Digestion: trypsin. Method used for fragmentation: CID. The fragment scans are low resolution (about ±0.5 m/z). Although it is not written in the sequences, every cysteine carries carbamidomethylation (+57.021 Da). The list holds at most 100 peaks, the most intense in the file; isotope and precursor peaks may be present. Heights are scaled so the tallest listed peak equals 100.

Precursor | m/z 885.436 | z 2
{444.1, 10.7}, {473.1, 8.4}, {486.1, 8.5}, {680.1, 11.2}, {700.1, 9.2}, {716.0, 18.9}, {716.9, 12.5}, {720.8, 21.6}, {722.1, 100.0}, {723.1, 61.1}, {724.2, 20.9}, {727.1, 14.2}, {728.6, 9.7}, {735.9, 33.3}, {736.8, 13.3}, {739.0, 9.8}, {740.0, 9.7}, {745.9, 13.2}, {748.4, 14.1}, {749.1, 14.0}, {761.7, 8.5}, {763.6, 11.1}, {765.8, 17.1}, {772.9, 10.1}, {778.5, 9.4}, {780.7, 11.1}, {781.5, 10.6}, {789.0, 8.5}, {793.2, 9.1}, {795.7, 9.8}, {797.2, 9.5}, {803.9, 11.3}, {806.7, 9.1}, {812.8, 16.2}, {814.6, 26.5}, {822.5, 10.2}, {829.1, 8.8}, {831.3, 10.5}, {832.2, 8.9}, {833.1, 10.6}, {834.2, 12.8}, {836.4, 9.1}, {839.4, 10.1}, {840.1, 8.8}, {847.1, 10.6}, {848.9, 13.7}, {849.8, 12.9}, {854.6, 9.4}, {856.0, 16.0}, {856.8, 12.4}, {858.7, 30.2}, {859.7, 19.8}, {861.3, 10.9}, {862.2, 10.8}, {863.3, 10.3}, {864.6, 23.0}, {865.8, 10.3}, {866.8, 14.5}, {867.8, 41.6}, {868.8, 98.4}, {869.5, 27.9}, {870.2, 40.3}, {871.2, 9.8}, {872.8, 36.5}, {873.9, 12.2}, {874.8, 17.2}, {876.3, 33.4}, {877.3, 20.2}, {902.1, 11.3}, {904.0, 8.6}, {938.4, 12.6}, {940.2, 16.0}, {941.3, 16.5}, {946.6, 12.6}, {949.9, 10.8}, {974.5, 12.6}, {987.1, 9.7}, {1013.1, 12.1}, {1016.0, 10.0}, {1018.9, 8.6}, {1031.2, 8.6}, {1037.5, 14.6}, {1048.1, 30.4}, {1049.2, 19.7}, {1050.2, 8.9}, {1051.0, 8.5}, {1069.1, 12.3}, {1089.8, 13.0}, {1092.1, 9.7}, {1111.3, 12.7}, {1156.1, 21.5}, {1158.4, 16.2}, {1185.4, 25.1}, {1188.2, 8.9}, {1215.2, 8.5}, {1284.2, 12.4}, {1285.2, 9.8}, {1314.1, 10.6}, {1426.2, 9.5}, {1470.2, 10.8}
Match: WIWQSEAFPFTTTR 0.98
Chemical formula: C85H116N20O22
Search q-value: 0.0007
Order not fixed by the main ion series: W1-I2, A7-F8, P9-R14
Ions assigned: {"486.1": "b3+", "722.1": "y6+", "723.1": "y6+ isotope", "735.9": "y12++", "876.3": "p-H2O++", "940.2": "y8+", "1031.2": "b8-NH3+", "1048.1": "b8+", "1049.2": "b8+ isotope", "1069.1": "y9+", "1156.1": "y10+", "1284.2": "y11+", "1285.2": "y11+ isotope"}